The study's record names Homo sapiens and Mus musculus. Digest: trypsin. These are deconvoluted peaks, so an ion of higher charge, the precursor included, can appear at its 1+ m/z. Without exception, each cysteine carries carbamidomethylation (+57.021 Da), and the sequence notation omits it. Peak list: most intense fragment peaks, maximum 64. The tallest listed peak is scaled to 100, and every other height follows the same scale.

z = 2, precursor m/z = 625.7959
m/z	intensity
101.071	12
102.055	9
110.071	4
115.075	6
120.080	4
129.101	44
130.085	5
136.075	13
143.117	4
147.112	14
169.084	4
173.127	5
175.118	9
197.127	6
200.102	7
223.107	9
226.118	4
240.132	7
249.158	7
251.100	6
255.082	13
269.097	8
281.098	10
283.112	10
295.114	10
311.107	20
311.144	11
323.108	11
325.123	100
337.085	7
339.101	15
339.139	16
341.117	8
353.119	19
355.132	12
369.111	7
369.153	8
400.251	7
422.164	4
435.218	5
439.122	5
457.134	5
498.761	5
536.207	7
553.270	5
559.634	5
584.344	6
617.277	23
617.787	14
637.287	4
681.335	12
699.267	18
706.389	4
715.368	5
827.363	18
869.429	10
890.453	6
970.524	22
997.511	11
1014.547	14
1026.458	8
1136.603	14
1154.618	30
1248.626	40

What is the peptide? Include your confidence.
[Gln->pyro-Glu]-QLAQKYNCDK (confidence 99%)

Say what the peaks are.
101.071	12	imm(Q)
102.055	9	?
110.071	4	?
115.075	6	?
120.080	4	?
129.101	44	y1-18
130.085	5	y1-17
136.075	13	imm(Y)
143.117	4	?
147.112	14	y1
169.084	4	?
173.127	5	?
175.118	9	?
197.127	6	a2
200.102	7	?
223.107	9	?
226.118	4	?
240.132	7	?
249.158	7	?
251.100	6	?
255.082	13	?
269.097	8	?
281.098	10	?
283.112	10	?
295.114	10	?
311.107	20	?
311.144	11	?
323.108	11	?
325.123	100	?
337.085	7	?
339.101	15	?
339.139	16	?
341.117	8	?
353.119	19	?
355.132	12	?
369.111	7	?
369.153	8	?
400.251	7	?
422.164	4	y3
435.218	5	?
439.122	5	?
457.134	5	?
498.761	5	?
536.207	7	y4
553.270	5	?
559.634	5	?
584.344	6	?
617.277	23	precursor-17^2+
617.787	14	?
637.287	4	?
681.335	12	?
699.267	18	y5
706.389	4	?
715.368	5	b6
827.363	18	y6
869.429	10	?
890.453	6	?
970.524	22	?
997.511	11	?
1014.547	14	?
1026.458	8	y8
1136.603	14	?
1154.618	30	?
1248.626	40	?